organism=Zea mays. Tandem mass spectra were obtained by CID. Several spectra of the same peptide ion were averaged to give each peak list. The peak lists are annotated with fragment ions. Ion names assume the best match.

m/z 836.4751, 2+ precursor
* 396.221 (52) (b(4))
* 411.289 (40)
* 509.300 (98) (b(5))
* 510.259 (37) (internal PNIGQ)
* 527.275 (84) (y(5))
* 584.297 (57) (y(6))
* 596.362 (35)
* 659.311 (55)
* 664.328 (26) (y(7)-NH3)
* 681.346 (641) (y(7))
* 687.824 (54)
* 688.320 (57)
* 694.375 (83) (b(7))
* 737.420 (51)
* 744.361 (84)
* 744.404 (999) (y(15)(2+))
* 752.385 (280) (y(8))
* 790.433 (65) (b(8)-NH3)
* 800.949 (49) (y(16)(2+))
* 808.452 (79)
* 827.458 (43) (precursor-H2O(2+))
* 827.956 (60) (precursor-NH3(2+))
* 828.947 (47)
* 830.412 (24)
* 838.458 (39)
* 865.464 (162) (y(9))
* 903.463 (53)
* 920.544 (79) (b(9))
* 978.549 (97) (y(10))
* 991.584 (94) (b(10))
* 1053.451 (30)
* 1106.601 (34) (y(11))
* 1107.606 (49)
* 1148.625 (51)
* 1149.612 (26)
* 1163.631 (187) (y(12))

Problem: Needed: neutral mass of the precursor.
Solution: Taking the proton mass 1.00728 off the m/z and then multiplying by 2 gives 1670.936 Da.

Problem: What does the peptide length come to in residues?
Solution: It contains 17 residues.

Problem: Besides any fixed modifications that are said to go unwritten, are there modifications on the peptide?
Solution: Modifications to report: none.

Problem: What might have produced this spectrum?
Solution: ALPNIGQLLAPGPPADK
Est. probability: 99%
Alternative assignments: none close

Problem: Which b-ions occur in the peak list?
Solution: b4, b5, b7, b9 and b10.

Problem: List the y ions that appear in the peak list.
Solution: y5, y6, y7, y8, y9, y10, y11, y12, y15 and y16.

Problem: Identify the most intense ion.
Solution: The signal at m/z 744.404 is annotated y(15)(2+): the last 15 residues (PNIGQLLAPGPPADK), charge 2+.